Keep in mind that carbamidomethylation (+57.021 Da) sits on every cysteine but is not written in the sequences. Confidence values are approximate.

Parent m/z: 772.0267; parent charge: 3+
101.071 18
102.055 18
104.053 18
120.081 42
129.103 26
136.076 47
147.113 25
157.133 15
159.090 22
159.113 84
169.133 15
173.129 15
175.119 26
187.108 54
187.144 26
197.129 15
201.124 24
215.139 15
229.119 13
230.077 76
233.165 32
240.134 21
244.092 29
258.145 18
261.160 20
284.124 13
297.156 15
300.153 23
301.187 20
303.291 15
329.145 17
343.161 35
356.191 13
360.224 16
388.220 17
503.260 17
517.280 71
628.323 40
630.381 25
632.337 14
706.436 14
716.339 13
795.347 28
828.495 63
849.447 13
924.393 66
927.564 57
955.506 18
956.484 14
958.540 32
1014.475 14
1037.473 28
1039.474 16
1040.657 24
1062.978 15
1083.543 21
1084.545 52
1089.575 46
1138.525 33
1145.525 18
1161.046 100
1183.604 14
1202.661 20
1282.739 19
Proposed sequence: SVVDSLDIESMTIEDEYSGPK
How sure: 0.90
Modified residues: none
Calculated monoisotopic mass: 2313.0570 Da
Error: +0.6 ppm
Cleavages seen: 9 of 20
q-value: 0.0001
From protein: Serine/threonine-protein phosphatase 5 (PPP5C, P53041)
Location: 160-180
Organism: Homo sapiens
Stretches of unproven order: S1-V2, V3-D7, I8-M11, D15-Y17, G19-P20
Fragment ions:
* 102.055 = immonium E
* 104.053 = immonium M
* 129.103 = y1-H2O
* 136.076 = immonium Y
* 147.113 = y1
* 159.113 = a2
* 187.108 = b2
* 301.187 = y3
* 388.220 = y4
* 716.339 = b7
* 795.347 = y7
* 924.393 = y8
* 1037.473 = y9
* 1138.525 = y10
Likely co-fragmented peptide: ENVIMSQILPCIK [z=2] - b2 244.092, b3 343.161, y4 517.280, y8 958.540, y9 1089.575, y10 1202.661

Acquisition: Material from Homo sapiens was analysed. Sample details: material: brain tissue; clinical group: idiopathic Parkinson's disease. The digestion used trypsin. The fragmentation method was HCD, and the measurements were made on Q Exactive HF.